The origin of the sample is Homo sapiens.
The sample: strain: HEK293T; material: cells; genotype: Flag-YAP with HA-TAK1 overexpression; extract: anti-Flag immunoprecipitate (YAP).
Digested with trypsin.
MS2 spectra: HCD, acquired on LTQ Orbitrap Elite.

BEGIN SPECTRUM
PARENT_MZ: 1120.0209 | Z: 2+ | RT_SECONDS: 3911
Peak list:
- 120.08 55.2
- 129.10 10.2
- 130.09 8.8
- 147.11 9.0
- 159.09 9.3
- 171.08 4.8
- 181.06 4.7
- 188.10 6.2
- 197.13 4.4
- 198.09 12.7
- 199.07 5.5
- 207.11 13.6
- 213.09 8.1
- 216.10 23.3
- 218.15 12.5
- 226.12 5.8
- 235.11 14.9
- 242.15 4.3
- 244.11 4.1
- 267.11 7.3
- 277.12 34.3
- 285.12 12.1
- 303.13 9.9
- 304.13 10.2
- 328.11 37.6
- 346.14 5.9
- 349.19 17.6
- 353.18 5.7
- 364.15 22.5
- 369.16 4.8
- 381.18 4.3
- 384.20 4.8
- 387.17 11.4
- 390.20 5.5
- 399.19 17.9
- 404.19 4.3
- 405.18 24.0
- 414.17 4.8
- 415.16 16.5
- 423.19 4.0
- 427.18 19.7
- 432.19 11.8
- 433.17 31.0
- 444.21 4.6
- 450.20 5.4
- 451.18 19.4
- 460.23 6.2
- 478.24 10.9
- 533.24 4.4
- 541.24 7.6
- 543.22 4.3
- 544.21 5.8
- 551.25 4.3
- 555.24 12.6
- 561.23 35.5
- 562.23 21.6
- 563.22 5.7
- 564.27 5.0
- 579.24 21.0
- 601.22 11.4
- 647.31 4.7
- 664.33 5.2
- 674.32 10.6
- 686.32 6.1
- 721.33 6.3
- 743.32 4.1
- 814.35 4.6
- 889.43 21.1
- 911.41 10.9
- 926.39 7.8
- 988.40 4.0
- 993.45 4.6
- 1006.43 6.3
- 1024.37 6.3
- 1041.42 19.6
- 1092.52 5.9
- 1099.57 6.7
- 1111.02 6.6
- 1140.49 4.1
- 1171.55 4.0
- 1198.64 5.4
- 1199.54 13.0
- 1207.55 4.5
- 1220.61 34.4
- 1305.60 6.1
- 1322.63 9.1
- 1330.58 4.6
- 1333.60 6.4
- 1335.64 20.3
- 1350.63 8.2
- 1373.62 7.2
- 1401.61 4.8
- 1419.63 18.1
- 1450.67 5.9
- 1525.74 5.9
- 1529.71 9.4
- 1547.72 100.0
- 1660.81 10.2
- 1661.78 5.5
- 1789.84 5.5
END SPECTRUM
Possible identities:
* QSSFEIPDDVPLPAGWEMAK with a sodium ion in place of a proton (+21.982 Da) (unlocalised) (90%)
Source protein: Transcriptional coactivator YAP1 (YAP1, P46937)
Protein positions: 162-181
Species: Homo sapiens
Measured neutral mass: 2238.027 Da
Peak identities:
* 147.11 = y1
* 218.15 = y2
* 349.19 = y3
* 478.24 = y4
* 721.33 = y6
* 889.43 = y8
* 1099.57 = y10
* 1198.64 = y11
* 1450.67 = y13
* 1547.72 = y14
* 1660.81 = y15
* 1789.84 = y16
* 216.10 = b2
* 303.13 = b3
* 450.20 = b4
* 579.24 = b5
* 926.39 = b8
* 1041.42 = b9
* 1140.49 = b10
* 1350.63 = b12
* 129.10 = y1-H2O
* 130.09 = y1-NH3
* 460.23 = y4-H2O
* 1529.71 = y14-H2O
* 198.09 = b2-H2O
* 199.07 = b2-NH3
* 285.12 = b3-H2O
* 432.19 = b4-H2O
* 433.17 = b4-NH3
* 561.23 = b5-H2O
* 674.32 = b6-H2O
* 1333.60 = b12-NH3
* 188.10 = a2
* 551.25 = a5
* 1322.63 = a12
* 1111.02 = precursor-H2O^2
* 197.13 = int VP
* 207.11 = int SF-CO
* 226.12 = int PAG
* 235.11 = int SF
* 244.11 = int GW
* 277.12 = int FE
* 346.14 = int SFE-H2O
* 364.15 = int SFE
* 390.20 = int FEI
* 451.18 = int SSFE
* 541.24 = int PAGWE
* 120.08 = imm F
* 159.09 = imm W